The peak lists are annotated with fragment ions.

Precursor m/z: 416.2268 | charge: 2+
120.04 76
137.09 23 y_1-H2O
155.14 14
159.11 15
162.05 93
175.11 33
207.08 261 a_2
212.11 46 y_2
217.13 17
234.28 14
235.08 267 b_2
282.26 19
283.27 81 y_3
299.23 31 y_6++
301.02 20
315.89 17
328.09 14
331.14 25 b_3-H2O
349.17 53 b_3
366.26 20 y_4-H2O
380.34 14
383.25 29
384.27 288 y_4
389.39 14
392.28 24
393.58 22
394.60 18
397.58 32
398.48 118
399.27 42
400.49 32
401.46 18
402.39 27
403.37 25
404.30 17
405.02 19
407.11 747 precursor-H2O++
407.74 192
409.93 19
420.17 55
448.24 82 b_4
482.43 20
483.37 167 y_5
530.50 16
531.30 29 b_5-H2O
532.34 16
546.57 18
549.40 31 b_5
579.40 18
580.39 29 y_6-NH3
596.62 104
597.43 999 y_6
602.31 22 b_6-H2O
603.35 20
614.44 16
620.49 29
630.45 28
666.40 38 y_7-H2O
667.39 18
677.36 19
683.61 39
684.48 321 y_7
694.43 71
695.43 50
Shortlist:
  FSNVTAGK[Label:13C(6)15N(2)] (prob. 99%)
PTMs: a heavy SILAC label on K8 | Theoretical neutral mass: 830.4378 Da | Precursor mass error: +1.5 ppm | Backbone bonds with an ion: 6 of 7 | Species: Staphylococcus aureus | Measured neutral mass: 830.439 Da | Order not shown by the fragments: G7-K8

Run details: The biological material was derived from Staphylococcus aureus subsp. aureus str. Newman. Protease used: trypsin. The fragments were produced by CID. Fragment tolerance: 0.5 m/z.